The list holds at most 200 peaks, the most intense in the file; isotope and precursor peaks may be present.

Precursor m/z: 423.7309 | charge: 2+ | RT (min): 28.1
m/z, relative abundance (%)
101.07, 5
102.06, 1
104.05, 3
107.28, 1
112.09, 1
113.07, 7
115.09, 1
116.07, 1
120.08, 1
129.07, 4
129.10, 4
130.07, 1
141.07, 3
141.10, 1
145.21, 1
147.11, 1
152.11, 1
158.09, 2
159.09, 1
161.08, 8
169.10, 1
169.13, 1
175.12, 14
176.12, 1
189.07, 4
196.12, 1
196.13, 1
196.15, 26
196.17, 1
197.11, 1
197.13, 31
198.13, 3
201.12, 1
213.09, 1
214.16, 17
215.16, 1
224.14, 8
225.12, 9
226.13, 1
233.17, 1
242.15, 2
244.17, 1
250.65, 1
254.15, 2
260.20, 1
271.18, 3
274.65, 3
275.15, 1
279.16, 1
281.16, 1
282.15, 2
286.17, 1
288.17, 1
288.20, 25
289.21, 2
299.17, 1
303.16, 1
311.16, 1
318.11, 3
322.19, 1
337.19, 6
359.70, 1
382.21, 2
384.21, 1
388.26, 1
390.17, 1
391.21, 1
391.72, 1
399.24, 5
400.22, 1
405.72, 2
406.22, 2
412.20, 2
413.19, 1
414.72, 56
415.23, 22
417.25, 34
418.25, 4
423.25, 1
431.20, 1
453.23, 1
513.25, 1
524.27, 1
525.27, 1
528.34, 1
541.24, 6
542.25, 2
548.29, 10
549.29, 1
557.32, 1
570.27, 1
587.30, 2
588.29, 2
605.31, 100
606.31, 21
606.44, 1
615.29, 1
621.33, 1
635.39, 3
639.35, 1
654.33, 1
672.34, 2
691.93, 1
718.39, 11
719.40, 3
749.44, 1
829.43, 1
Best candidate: QLGMELR
Estimated confidence: 99%
Molecular formula: C35H63N11O11S | Backbone bonds with an ion: 6 of 6 | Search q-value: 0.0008 | Neutral mass: 845.447 Da | Specificity: one end was not made by the enzyme | Order not fixed by the main ion series: none
Fragment ions: y5 (605.31), p-H2O^2 (414.72), y3 (417.25), y2 (288.20), p-H2O^2+i (415.23), y5+i (606.31), a2 (214.16), y1 (175.12), y6 (718.39), y4 (548.29), b2-NH3 (225.12), b2-H2O (224.14), GM-CO internal (161.08), b5-H2O (541.24), a1 (101.07), y3-H2O (399.24), y3+i (418.25), GM internal (189.07), immonium M (104.05), y6+i (719.40), GME internal (318.11), y4^2 (274.65), a3 (271.18), y1-NH3 (158.09), y2+i (289.21), b2 (242.15), y5-NH3 (588.29), y5-H2O (587.30), b6 (672.34), b4-H2O (412.20), b3-NH3 (282.15), b5-H2O+i (542.25), b3-H2O (281.16), y4+i (549.29), y5^2 (303.16), y3-NH3 (400.22), b6-H2O (654.33), LGME internal (431.20), a2+i (215.16), immonium E (102.06), b2-NH3+i (226.13), immonium R-NH3 (112.09), y4^2+i (275.15), b3 (299.17), b4-NH3 (413.19), y6^2 (359.70), y1+i (176.12)

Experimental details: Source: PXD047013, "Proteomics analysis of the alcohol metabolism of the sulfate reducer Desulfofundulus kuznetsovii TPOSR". Sampled organism(s): Desulfofundulus sp. TPOSR. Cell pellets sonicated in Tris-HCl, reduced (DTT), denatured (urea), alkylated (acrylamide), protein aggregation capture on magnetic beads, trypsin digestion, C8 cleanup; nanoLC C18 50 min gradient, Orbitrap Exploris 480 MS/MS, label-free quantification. Sample conditions: strain: TPOSR (DSM 110707); genome: GCF_011393055.1; material: cells; treatment: lactate (20 mM) as electron donor; time: mid-exponential phase. Digest: trypsin. The spectra come from Orbitrap Exploris 480, and fragmentation was by HCD.